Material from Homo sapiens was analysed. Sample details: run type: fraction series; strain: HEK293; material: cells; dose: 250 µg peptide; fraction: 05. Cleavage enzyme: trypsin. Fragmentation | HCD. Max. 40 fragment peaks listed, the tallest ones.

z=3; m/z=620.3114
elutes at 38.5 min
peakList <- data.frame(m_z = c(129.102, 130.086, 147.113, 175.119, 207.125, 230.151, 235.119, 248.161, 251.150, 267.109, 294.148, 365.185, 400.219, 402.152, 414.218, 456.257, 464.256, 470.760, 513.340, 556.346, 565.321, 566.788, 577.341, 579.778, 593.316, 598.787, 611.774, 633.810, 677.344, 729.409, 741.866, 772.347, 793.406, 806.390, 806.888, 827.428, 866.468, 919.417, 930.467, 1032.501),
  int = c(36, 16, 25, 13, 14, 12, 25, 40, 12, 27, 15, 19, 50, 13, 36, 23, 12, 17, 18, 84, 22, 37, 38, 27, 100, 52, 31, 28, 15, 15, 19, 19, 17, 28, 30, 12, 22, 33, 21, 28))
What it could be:
1. GRIEHPHLFHEEETK 99%
PTMs: none
Calculated mass: 1857.9122 Da
Precursor error: +0.1 ppm
Explained intensity: 56%
Species: Homo sapiens
Measured neutral mass: 1857.912 Da
Order taken from the database: G1-E4, P6-H7, H10-E11
Assignments:
147.113 → y(1)
248.161 → y(2)
772.347 → y(6)
919.417 → y(7)
1032.501 → y(8)
633.810 → y(10)²⁺
456.257 → b(4)
593.316 → b(5)
827.428 → b(7)
414.218 → b(7)²⁺
470.760 → b(8)²⁺
677.344 → b(11)²⁺
741.866 → b(12)²⁺
806.390 → b(13)²⁺
129.102 → y(1)-H2O
130.086 → y(1)-NH3
230.151 → y(2)-H2O
565.321 → a(5)
207.125 → internal HP-CO
235.119 → internal HP
251.150 → internal HL
267.109 → internal EH
806.888 → b(13)²⁺ iso1